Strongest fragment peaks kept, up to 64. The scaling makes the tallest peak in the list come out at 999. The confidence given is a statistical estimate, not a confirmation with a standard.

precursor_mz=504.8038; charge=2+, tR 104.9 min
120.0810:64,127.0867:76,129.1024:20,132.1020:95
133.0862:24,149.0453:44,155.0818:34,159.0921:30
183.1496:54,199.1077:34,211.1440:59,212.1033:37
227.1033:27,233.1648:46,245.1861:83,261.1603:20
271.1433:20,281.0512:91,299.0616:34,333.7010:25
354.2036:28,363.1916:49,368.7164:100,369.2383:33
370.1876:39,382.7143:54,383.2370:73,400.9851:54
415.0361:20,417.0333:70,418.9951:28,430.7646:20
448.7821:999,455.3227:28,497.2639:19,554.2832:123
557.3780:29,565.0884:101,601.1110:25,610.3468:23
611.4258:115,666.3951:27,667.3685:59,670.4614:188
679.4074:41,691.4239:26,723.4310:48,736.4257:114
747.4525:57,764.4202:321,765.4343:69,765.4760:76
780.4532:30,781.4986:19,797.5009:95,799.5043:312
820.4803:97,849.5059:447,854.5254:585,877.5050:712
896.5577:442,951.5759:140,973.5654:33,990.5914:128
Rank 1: GPGWRPLLL
How sure: high
Close rivals: none in contention
Calculated mass: 1007.5916 Da
Bonds covered: 7 of 8
Interpreted peaks: 127.0867: a2 | 132.1020: y1 | 155.0818: b2 | 159.0921: imm(W) | 212.1033: b3 | 245.1861: y2 | 382.7143: b7^2 | 455.3227: y4 | 497.2639: PGWR internal | 554.2832: b5 | 611.4258: y5 | 736.4257: a7 | 764.4202: b7 | 797.5009: y6 | 849.5059: a8 | 854.5254: y7 | 877.5050: b8 | 951.5759: y8

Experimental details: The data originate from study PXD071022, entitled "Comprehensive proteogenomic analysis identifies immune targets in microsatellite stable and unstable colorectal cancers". Sampled organism(s): Homo sapiens. Sample conditions: material: primary tumor tissue (colon); clinical group: colorectal adenocarcinoma; extract: HLA class I peptides (W6/32 immunoprecipitation). There was no protease digestion in this experiment. Spectrometer: Orbitrap Ascend.